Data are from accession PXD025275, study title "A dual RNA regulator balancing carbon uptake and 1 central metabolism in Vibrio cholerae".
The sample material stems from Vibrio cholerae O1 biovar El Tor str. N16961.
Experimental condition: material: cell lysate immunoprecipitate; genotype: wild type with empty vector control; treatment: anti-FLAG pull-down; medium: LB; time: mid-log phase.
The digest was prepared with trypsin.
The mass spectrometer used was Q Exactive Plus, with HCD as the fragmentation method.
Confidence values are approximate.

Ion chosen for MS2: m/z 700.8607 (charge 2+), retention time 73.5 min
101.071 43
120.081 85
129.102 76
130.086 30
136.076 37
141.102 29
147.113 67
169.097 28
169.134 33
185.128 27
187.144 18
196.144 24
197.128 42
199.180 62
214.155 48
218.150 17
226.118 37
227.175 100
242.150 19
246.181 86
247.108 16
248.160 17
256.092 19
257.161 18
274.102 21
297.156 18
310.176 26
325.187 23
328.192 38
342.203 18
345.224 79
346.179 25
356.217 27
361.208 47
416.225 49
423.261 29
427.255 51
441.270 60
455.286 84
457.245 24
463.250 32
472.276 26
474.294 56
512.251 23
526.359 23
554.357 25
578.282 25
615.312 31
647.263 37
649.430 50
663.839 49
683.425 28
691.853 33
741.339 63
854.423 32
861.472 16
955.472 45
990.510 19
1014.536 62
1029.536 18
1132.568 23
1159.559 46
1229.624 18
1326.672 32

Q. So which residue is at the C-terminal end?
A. K, lysine.

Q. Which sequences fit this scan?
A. QLGFTIYDSQTK (almost certain)

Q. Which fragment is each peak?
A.
101.07 a1
120.08 immonium F
129.10 y1-H2O
130.09 y1-NH3
136.08 immonium Y
147.11 y1
214.16 a2
242.15 b2
248.16 y2
463.25 y4
578.28 y5
691.85 p-H2O++
741.34 y6
854.42 y7
955.47 y8
1159.56 y10

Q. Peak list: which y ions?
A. y1, y2, y4, y5, y6, y7, y8 and y10.